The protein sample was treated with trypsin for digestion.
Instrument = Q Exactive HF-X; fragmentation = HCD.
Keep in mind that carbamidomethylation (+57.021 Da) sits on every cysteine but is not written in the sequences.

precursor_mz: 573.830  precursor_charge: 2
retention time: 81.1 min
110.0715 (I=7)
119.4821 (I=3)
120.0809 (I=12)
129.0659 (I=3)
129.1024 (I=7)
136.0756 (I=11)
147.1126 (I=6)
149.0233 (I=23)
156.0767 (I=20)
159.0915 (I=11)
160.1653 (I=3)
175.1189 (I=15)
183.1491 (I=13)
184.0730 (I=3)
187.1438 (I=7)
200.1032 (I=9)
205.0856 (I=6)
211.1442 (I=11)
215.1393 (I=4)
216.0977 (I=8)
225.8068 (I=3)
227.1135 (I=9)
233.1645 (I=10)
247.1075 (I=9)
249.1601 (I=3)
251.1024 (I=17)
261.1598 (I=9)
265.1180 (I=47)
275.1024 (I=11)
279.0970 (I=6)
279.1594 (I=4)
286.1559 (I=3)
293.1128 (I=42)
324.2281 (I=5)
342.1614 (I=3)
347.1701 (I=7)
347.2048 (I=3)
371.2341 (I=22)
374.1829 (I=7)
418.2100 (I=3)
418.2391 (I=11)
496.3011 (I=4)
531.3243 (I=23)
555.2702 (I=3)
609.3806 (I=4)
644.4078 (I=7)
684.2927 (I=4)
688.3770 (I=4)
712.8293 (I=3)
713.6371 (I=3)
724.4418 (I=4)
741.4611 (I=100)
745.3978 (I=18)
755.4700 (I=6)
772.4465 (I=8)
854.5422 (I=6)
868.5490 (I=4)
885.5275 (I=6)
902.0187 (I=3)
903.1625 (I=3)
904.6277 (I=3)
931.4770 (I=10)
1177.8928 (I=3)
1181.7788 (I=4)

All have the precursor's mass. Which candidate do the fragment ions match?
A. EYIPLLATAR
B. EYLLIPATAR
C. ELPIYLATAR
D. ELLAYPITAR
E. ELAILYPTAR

A, peptide EYIPLLATAR. How many b and y ions does each candidate match? 9 for A, 7 for B, 4 for C, 2 for D and 2 for E.

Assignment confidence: secure
Labelled peaks:
y1	175.1189
y3	347.2048
y4	418.2391
y5	531.3243
y6	644.4078
y7	741.4611
y7^2+	371.2341
y8	854.5422
b2	293.1128
b2-18	275.1024
a2	265.1180
internal IP-28	183.1491
internal IP	211.1442
internal IPL	324.2281
Y immonium	136.0756